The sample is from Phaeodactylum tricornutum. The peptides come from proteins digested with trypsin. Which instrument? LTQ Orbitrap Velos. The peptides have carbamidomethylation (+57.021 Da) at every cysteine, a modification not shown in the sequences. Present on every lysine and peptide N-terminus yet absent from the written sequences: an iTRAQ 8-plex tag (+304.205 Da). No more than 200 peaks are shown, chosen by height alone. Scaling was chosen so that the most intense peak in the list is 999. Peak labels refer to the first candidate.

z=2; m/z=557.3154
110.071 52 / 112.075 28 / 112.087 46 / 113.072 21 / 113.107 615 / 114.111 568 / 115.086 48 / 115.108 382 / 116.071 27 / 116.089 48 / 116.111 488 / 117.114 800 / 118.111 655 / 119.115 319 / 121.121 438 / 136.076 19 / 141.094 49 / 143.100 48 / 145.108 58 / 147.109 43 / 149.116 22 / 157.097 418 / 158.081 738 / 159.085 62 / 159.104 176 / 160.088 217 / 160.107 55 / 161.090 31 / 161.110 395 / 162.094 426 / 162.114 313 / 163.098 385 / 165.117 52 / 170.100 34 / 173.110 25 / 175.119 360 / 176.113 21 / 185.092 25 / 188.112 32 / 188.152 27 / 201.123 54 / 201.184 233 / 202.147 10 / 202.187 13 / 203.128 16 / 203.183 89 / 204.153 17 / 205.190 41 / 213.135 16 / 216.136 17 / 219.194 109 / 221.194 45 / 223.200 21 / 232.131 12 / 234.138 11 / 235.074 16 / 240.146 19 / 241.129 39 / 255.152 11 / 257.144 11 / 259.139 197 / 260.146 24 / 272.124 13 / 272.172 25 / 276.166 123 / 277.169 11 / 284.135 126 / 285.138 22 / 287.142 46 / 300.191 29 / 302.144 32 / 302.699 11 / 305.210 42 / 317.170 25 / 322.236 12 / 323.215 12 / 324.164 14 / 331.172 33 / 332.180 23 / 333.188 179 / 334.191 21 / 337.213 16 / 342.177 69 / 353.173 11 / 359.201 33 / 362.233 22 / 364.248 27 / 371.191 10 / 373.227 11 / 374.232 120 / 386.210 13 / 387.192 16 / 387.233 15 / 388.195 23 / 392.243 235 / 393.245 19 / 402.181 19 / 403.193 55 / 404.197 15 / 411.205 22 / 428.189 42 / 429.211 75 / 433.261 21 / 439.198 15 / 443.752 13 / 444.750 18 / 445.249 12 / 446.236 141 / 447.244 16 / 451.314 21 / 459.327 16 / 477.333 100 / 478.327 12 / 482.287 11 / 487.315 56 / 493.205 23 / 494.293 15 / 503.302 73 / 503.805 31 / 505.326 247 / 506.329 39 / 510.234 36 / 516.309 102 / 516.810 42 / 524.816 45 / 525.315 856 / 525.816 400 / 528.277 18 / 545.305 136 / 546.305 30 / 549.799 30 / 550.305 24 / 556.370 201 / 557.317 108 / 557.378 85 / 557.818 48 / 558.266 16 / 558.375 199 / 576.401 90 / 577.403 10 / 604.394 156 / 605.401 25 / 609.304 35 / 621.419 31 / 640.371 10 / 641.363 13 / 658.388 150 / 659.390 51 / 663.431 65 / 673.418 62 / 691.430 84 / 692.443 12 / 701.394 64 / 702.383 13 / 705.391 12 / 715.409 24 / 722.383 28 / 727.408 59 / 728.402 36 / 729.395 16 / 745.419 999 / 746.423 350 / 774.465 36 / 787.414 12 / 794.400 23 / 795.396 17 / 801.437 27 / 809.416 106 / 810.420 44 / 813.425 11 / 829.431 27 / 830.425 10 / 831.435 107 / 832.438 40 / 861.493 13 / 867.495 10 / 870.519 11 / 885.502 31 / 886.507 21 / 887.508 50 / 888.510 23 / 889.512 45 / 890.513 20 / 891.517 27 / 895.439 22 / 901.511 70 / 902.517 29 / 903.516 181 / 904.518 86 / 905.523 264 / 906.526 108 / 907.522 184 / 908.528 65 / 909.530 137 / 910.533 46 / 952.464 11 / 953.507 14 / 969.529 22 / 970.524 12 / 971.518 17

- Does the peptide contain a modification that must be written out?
  The answer is yes: oxidation on M5.

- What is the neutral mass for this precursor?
  Neutral mass = 2 × (m/z − 1.00728) = 1112.616 Da.

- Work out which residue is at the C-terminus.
  Arginine (R)

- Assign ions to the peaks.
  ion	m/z
y1	175.12
y2	276.17
y4	510.23
y5	609.30
y6	722.38
b1	392.24
b2	505.33
b3	604.39
b4	691.43
y2-17	259.14
y3-64	359.20
y4-64	446.24
y4-17	493.21
y5-64	545.31
y6-64	658.39
b2-18	487.32
b4-18	673.42
b5-64	774.47
a1	364.25
a2	477.33
a3	576.40
a4	663.43
parent-64^2	525.32
parent^2	557.32
imm R-17	112.09
tag ion	305.21
reporter	113.11
reporter	114.11
reporter	115.11
reporter	116.11
reporter	117.11
reporter	118.11
reporter	119.12
reporter	121.12
y2 M+1	277.17
b1 M+1	393.25
b2 M+1	506.33
parent-64^2 M+1	525.82
y5-64 M+1	546.31
parent^2 M+1	557.82
a3 M+1	577.40
b3 M+1	605.40
y6-64 M+1	659.39

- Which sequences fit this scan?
  SLVSM(ox)TR, 0.99

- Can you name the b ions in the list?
  b1, b2, b3 and b4.